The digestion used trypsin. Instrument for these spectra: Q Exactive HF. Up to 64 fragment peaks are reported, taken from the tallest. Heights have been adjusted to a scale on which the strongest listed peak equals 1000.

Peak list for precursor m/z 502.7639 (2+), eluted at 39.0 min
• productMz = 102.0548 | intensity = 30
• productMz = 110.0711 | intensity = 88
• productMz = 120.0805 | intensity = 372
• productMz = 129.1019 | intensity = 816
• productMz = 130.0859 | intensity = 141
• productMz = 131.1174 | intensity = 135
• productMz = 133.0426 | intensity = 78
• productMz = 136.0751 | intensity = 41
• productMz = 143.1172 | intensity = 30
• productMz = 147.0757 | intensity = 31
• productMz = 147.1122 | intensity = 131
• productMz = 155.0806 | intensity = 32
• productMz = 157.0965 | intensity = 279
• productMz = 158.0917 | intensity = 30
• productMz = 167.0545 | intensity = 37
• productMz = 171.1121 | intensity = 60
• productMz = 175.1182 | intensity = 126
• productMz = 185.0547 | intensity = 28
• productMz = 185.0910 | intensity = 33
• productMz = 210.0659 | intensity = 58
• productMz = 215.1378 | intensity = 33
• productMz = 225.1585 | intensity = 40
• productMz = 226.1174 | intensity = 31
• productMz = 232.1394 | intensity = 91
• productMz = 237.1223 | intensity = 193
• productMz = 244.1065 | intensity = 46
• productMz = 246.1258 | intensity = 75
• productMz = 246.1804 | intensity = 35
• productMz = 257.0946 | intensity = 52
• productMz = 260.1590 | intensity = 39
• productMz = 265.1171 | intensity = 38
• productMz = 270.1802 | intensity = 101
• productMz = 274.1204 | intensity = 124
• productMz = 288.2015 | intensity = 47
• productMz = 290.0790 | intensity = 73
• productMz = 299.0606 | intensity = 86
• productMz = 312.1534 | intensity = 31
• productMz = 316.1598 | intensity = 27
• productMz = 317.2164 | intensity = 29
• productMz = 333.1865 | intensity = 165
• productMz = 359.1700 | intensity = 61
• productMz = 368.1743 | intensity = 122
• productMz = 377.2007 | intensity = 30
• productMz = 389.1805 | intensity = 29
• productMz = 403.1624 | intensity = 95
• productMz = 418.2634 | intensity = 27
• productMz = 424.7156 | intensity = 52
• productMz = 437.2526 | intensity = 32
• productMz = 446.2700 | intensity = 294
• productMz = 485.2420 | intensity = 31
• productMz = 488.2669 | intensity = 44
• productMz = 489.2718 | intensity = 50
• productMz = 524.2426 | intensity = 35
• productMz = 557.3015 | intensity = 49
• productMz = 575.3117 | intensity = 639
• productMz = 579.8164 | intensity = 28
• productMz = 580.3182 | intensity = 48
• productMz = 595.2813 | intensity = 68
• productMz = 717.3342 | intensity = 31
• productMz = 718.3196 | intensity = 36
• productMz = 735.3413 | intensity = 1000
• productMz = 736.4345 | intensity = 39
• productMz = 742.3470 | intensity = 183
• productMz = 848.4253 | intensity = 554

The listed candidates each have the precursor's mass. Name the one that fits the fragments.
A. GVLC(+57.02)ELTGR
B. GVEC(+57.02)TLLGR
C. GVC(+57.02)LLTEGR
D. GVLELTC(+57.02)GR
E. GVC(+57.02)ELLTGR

Answer: A
b and y ions that find a matching peak: 11 for A, 5 for B, 6 for C, 8 for D and 7 for E.

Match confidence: 99%
Peaks accounted for: 102.0548 imm. E, 129.1019 a2, 133.0426 imm. C(cam), 157.0965 b2, 158.0917 y1-NH3, 175.1182 y1, 215.1378 int(LT), 232.1394 y2, 246.1258 int(LC(+57.02)-CO), 270.1802 b3, 274.1204 int(LC(+57.02)), 290.0790 int(C(+57.02)E), 316.1598 y3-NH3, 333.1865 y3, 359.1700 y6-H2O 2+, 368.1743 y6 2+, 403.1624 int(LC(+57.02)E), 424.7156 y7 2+, 446.2700 y4, 557.3015 y5-H2O, 575.3117 y5, 717.3342 y6-H2O, 718.3196 y6-NH3, 735.3413 y6, 848.4253 y7